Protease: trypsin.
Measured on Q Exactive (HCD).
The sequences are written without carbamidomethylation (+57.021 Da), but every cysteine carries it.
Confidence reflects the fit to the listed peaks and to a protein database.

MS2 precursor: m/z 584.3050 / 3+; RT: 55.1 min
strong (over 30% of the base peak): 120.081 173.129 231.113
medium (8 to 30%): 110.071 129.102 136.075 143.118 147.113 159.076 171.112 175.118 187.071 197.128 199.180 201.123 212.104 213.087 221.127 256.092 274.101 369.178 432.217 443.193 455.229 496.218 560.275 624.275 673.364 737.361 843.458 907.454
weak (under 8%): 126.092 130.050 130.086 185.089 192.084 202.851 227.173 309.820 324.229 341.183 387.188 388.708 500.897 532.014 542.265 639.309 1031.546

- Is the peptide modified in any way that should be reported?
  Yes, oxidation on M15.

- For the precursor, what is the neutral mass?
  The neutral mass is 1749.893 Da, from (m/z − 1.00728) × 3.

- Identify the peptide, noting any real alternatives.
  DASLVAVSTGLLQSM[+15.9949]SR, probability 99%

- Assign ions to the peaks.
  175.118 (y1), 496.218 (y4), 624.275 (y5), 737.361 (y6), 369.178 (y6^2+), 907.454 (y8), 187.071 (b2), 274.101 (b3), 387.188 (b4), 432.217 (y4-64), 560.275 (y5-64), 673.364 (y6-64), 1031.546 (y10-64), 256.092 (b3-18), 159.076 (a2)

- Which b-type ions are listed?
  b2, b3 and b4.